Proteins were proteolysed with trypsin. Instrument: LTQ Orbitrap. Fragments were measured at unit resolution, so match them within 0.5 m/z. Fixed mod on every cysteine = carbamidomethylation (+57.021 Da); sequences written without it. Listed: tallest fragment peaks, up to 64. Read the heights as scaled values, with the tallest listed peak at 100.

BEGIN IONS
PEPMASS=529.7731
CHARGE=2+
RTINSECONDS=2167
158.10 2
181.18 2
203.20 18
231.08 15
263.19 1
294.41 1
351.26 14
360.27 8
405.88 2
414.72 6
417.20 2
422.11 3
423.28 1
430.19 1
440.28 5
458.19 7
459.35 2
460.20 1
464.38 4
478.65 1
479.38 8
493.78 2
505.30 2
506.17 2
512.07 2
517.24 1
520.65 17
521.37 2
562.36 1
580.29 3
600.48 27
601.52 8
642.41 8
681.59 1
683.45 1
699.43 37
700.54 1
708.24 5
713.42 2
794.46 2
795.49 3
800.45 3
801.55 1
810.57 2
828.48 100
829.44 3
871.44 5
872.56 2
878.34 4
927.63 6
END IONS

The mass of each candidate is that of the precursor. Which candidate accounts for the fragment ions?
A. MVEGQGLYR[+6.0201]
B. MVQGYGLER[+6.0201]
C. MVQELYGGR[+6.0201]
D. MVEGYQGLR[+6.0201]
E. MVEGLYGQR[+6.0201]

D (MVEGYQGLR[+6.0201]).

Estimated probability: 0.99
Assigned peaks: 828.48: y7, 699.43: y6, 203.20: a2, 520.65: p-H2O++, 231.08: b2, 351.26: y3, 479.38: y4, 642.41: y5, 360.27: b3, 927.63: y8, 414.72: y7++, 708.24: b6, 464.38: y8++, 878.34: b8, 829.44: y7 isotope, 580.29: b5, 181.18: y1, 810.57: y7-H2O, 417.20: b4, 700.54: y6 isotope